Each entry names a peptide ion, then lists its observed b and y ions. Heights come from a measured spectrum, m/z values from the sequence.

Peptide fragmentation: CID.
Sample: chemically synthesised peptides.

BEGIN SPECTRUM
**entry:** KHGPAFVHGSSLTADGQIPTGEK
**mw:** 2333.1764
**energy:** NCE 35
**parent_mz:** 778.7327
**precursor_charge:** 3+
        ProductMz RelativeIntensity        assignment
           246.14                 1             b5 2+
           266.14                 3             y5 2+
           266.16                 3                b2
           276.16                 4                y2
           319.67                 1             b6 2+
           323.18                 2                b3
           333.18                 3                y3
           369.21                 2             b7 2+
           415.22                 2             y8 2+
           420.24                 3                b4
           434.22                 5                y4
           437.74                 2             b8 2+
           466.25                 3             b9 2+
           491.27                 4                b5
           508.26                 3            y10 2+
           509.76                11            b10 2+
           531.28                64                y5
           553.28                 9            b11 2+
           558.78                 5            y11 2+
           609.82                33            b12 2+
           615.32                 2            y12 2+
           638.34                 5                b6
           644.36                13                y6
           658.84                 7            y13 2+
           660.35                28            b13 2+
           702.35                 3            y14 2+
           737.41                20                b7
           753.38                48            b15 2+
           772.42                 3                y7
           781.89                 5            b16 2+
           799.39                12            y16 2+
           829.44                44                y8
           845.92                24            b17 2+
           848.93                 3            y17 2+
           874.47                 4                b8
           902.46               100            b18 2+
           922.46                 2            y18 2+
           931.49                 3                b9
           944.47                43                y9
           950.99                 2            b19 2+
          1001.51                 4            b20 2+
          1006.51                10            y20 2+
          1015.51                29               y10
          1018.52                 3               b10
          1030.02                 6            b21 2+
          1035.02                73            y21 2+
          1094.54                22            b22 2+
          1103.55                35            y22 2+
          1105.55                 1               b11
          1116.55                35               y11
          1218.64                 1               b12
          1229.64                 5               y12
          1316.67                 3               y13
          1319.69                 1               b13
          1403.70                 3               y14
          1460.72                 6               y15
          1505.75                 1               b15
          1803.91                 1               b18
END SPECTRUM

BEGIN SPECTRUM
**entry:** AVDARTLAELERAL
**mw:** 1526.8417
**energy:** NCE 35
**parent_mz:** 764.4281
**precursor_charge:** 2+
        ProductMz RelativeIntensity        assignment
           286.14                 1                b3
           357.18                 1                b4
           359.24                 3                y3
           364.21                 1             b7 2+
           401.23                 1             y7 2+
           457.77                 1             y8 2+
           464.25                 1             b9 2+
           488.28                 1                y4
           508.29                 1             y9 2+
           513.28                 2                b5
           520.79                 3            b10 2+
           585.31                 1            b11 2+
           586.34                 1            y10 2+
           601.37                 7                y5
           614.33                 1                b6
           621.86               100            y11 2+
           663.36                10            b12 2+
           679.38                 2            y12 2+
           698.88                 4            b13 2+
           727.41                 2                b7
           730.41                 2                y6
           798.45                 1                b8
           801.45                 3                y7
           914.53                 2                y8
           927.49                 6                b9
          1015.58                 5                y9
          1040.57                 2               b10
          1169.62                 5               b11
          1171.68                 1               y10
          1325.72                 1               b12
          1357.74                 1               y12
          1396.75                 1               b13
          1456.81                 1               y13
END SPECTRUM

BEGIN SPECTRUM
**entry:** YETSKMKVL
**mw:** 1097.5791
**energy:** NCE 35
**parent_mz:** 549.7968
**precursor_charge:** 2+
        ProductMz RelativeIntensity        assignment
           231.17                11                y2
           293.11                34                b2
           305.15                 1             b5 2+
           309.70                 1             y5 2+
           353.22                 1             y6 2+
           359.27                 5                y3
           394.16                 6                b3
           403.74                22             y7 2+
           434.72                 4             b7 2+
           468.27                 7             y8 2+
           481.19                 2                b4
           484.25               100             b8 2+
           490.31                 7                y4
           609.29                 4                b5
           618.40                 5                y5
           705.43                14                y6
           740.33                 7                b6
           806.48                53                y7
           868.42                21                b7
           935.52                 3                y8
           967.49                 4                b8
END SPECTRUM

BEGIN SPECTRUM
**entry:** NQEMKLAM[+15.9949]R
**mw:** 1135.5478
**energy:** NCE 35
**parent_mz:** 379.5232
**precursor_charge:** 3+
        ProductMz RelativeIntensity        assignment
           161.58                 1             y2 2+
           175.12                 4                y1
           197.10                 4             y3 2+
           243.11                35                b2
           253.64                12             y4 2+
           316.15                 4             b5 2+
           317.69                24             y5 2+
           322.15                16                y2
           372.15                 8                b3
           383.21                26             y6 2+
           393.19                27                y3
           408.21                 3             b7 2+
           447.73               100             y7 2+
           481.73                 3             b8 2+
           503.19                28                b4
           506.28                20                y4
           511.76                42             y8 2+
           631.29                 3                b5
           634.37                 2                y5
           744.37                 1                b6
           765.41                 1                y6
           815.41                 1                b7
END SPECTRUM

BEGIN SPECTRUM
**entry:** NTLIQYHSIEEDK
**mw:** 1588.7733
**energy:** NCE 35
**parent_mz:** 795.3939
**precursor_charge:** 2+
        ProductMz RelativeIntensity        assignment
           262.14                12                y2
           329.18                32                b3
           360.67                 1             y6 2+
           391.18                11                y3
           429.20                 3             y7 2+
           442.27                16                b4
           479.24                 1             b8 2+
           510.74                 1             y8 2+
           520.22                33                y4
           570.32                 6                b5
           574.76                 6             y9 2+
           600.31                 1            b10 2+
           631.31                26            y10 2+
           633.31                20                y5
           687.85                63            y11 2+
           720.34                65                y6
           722.34                 5            b12 2+
           733.39                12                b6
           738.37                24            y12 2+
           857.40                87                y7
           870.45                33                b7
           957.48                19                b8
          1020.46               100                y8
          1070.56                41                b9
          1148.52                92                y9
          1199.61                31               b10
          1261.61                81               y10
          1328.65                37               b11
          1374.69                19               y11
          1443.68                27               b12
END SPECTRUM

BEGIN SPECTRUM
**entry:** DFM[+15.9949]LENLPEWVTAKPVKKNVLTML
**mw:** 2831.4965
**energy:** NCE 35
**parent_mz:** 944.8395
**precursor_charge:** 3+
        ProductMz RelativeIntensity        assignment
           364.19                 1                y3
           410.14                11                b3
           477.27                 1                y4
           523.22                 3                b4
           523.33                 3             y9 2+
           571.85                 2            y10 2+
           576.34                 1                y5
           652.26                 6                b5
           671.42                 1            y12 2+
           690.39                 1                y6
           721.94                 5            y13 2+
           766.31                 4                b6
           771.48                 4            y14 2+
           818.48                 2                y7
           864.52                 7            y15 2+
           879.39                38                b7
           894.44                 1            b15 2+
           946.58                 1                y8
           976.44                 1                b8
           977.56               100            y17 2+
          1034.11                30            y18 2+
          1045.64                 1                y9
          1091.13                72            y19 2+
          1105.49                 1                b9
          1142.70                 5               y10
          1155.65                59            y20 2+
          1178.62                 1            b20 2+
          1212.19                54            y21 2+
          1235.16                 3            b21 2+
          1270.79                 1               y11
          1285.69                 7            b22 2+
          1285.71                 7            y22 2+
          1291.57                 1               b10
          1341.83                 1               y12
          1359.24                 1            y23 2+
          1390.63                 1               b11
          1442.88                 1               y13
          1491.68                 1               b12
          1541.94                 1               y14
          1562.72                 1               b13
          1728.02                 1               y15
          1954.12                 1               y17
END SPECTRUM

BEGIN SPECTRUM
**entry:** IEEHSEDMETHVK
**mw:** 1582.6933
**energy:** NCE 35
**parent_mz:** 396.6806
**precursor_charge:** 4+
        ProductMz RelativeIntensity        assignment
           147.11                 5                y1
           162.10                 1             y4 3+
           192.12                 3             y3 2+
           205.11                 1             y5 3+
           242.65                47             y4 2+
           243.13                47                b2
           246.18                 7                y2
           248.80                 5             y6 3+
           255.12                 5             b4 2+
           287.14                 2             y7 3+
           298.64                 5             b5 2+
           307.17                 4             y5 2+
           330.15                 4             y8 3+
           359.16                 8             y9 3+
           363.16                 4             b6 2+
           372.69                37             y6 2+
           383.24                12                y3
           420.67                11             b7 2+
           430.20                 8             y7 2+
           446.85                 6            b11 3+
           447.86                62            y11 3+
           479.87                13            b12 3+
           486.19                10             b8 2+
           490.88               100            y12 3+
           494.72                 8             y8 2+
           509.24                 7                b4
           538.24                26             y9 2+
           550.71                 8             b9 2+
           596.27                 2                b5
           601.24                 1            b10 2+
           606.77                 6            y10 2+
           613.33                11                y5
           669.77                 1            b11 2+
           671.29                 1            y11 2+
           725.31                 1                b6
           744.37                 1                y6
           840.34                 4                b7
           859.40                 2                y7
           971.38                 1                b8
           988.44                 1                y8
          1075.47                 1                y9
END SPECTRUM

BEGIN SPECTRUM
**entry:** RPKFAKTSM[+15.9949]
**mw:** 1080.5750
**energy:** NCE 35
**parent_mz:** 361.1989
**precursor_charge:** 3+
        ProductMz RelativeIntensity        assignment
           166.05                44                y1
           191.63                 2             b3 2+
           253.09                 5                y2
           254.16               100                b2
           265.17                36             b4 2+
           277.14                10             y5 2+
           300.68                10             b5 2+
           350.67                88             y6 2+
           382.26                79                b3
           414.72                82             y7 2+
           415.26                82             b7 2+
           458.77                99             b8 2+
           463.24                 4             y8 2+
           482.23                30                y4
           529.32                 5                b4
           553.27                45                y5
           600.36                 2                b5
           700.33                18                y6
           728.46                 2                b6
END SPECTRUM